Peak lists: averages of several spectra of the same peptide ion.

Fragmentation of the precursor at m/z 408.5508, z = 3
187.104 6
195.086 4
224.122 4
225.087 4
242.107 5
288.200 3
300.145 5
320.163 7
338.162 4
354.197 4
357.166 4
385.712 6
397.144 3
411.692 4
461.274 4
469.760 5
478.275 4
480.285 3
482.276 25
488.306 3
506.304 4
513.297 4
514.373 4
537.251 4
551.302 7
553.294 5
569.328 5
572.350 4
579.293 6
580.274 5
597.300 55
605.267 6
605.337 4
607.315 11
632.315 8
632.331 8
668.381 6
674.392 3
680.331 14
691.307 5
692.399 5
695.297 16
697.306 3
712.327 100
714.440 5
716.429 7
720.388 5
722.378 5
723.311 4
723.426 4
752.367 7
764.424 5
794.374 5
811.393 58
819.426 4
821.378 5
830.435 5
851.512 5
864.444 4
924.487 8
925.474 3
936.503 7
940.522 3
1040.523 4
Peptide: LADIVDN(deam)GHLR - 0.99
Chemical formula: C52H86N16O18
Monoisotopic mass: 1222.6306 Da
Order not fixed by the main ion series: L1-D3, G8-H9, L10-R11
Annotated peaks:
195.086: internal GH
288.200: y2
482.276: y4
580.274: y5-NH3
597.300: y5
695.297: y6-NH3
712.327: y6
794.374: y7-NH3
811.393: y7
924.487: y8

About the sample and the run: In terms of species, the sample is from Zea mays. Peptides were fragmented with CID.